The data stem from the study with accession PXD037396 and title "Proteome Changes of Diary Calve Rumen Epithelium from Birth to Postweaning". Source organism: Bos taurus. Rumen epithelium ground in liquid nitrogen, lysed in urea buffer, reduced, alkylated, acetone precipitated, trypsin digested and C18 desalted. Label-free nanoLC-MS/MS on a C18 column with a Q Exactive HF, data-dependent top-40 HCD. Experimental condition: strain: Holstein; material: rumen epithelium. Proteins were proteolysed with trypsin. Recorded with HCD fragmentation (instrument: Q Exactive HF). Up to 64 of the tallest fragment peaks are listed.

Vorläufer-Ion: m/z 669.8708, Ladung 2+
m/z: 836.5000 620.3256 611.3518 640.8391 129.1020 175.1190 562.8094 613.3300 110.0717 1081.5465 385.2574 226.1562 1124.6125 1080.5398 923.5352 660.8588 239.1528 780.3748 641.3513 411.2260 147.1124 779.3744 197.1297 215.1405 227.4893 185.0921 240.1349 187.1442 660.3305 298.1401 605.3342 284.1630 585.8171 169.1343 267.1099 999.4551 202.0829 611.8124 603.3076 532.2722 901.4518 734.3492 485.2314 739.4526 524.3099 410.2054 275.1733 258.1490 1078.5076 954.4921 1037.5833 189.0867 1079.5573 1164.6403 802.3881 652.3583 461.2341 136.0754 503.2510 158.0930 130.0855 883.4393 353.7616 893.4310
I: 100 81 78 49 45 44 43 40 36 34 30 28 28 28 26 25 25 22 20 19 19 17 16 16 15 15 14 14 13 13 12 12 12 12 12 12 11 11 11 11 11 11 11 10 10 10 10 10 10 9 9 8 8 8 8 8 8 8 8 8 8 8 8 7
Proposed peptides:
1. LTSNSPKPEPLR - 0.99
Molecular formula: C58H99N17O19
Precursor error: -2.4 ppm
Matched intensity: 47%
Backbone bonds with an ion: 9 of 11
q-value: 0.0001
Source protein: LLGL scribble cell polarity complex component 2 (LLGL2, A0AAA9SWS7)
Location: 346-357
Organism: Bos taurus
Order taken from the database: P8-E9, P10-L11
Fragment annotation: 158.0930 is y1-NH3 | 175.1190 is y1 | 185.0921 is internal SP | 187.1442 is a2 | 189.0867 is internal TS | 197.1297 is b2-H2O | 202.0829 is internal SN | 215.1405 is b2 | 226.1562 is internal PK | 284.1630 is b3-H2O | 385.2574 is y3 | 485.2314 is b5-H2O | 503.2510 is b5 | 562.8094 is y10++ | 611.3518 is y5 | 613.3300 is y11++ | 660.8588 is prec-H2O++ | 739.4526 is y6 | 836.5000 is y7 | 923.5352 is y8 | 954.4921 is b9 | 1037.5833 is y9 | 1124.6125 is y10 | 1164.6403 is b11